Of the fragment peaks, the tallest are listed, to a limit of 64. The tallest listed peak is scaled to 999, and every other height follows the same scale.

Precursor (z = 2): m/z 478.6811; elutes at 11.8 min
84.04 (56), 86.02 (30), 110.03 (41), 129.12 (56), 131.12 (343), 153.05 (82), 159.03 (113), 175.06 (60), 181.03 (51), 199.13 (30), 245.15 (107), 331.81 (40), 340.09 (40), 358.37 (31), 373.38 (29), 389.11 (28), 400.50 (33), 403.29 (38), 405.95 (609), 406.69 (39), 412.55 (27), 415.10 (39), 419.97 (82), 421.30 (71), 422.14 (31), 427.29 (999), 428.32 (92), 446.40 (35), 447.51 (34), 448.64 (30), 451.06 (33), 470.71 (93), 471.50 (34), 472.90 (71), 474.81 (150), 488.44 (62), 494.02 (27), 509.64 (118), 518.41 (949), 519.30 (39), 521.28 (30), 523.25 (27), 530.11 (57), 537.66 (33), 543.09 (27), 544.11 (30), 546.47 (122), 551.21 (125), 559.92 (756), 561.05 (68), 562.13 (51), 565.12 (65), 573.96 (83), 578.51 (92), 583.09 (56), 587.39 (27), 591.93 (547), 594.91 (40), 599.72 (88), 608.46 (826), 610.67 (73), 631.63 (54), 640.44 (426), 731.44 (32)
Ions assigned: 608.46 b5 | 509.64 y4 | 610.67 y5
Possible peptides:
1) GC(cam)ETC(cam)SSR 0.80
2) anything else 0.20

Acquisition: Digestion of the proteins employed trypsin. The measurements were made on Orbitrap Eclipse. Fragments were measured at unit resolution, so match them within 0.5 m/z.